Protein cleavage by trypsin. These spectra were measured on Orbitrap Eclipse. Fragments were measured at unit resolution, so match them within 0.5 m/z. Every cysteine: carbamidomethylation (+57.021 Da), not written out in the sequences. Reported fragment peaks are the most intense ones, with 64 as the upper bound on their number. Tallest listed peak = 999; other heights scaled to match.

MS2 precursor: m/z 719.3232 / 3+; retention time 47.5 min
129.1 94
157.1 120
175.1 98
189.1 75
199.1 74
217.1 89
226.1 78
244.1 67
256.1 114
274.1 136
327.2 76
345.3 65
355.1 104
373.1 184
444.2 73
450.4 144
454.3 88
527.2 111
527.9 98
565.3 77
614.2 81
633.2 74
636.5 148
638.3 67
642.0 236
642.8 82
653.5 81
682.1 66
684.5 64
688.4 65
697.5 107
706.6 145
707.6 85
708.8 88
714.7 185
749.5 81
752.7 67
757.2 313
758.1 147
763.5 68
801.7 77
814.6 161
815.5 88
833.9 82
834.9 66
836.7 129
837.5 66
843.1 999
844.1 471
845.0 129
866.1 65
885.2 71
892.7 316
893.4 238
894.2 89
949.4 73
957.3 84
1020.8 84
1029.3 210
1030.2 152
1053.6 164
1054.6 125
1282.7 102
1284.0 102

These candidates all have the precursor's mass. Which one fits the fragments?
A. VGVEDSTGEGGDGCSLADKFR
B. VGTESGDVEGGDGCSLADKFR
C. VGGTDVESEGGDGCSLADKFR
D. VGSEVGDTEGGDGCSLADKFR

Answer: D (VGSEVGDTEGGDGCSLADKFR). In terms of matched b and y ions, the counts are 16 for A, 16 for B, 15 for C and 21 for D.

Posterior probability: 99%
Peak assignments:
843.1	y16++
892.7	y17++
757.2	y14++
642.0	y12++
1029.3	y20++
1053.6	y9+
814.6	y15++
636.5	y5+
706.6	y13++
450.4	y3+
1054.6	y9+ isotope
157.1	b2+
697.5	y13-H2O++
1282.7	y12+
175.1	y1+
129.1	a2+
454.3	b5-H2O+
957.3	y18++
833.9	y16-H2O++
749.5	y6+
565.3	y4+
444.2	a5+
244.1	b3+
345.3	a4+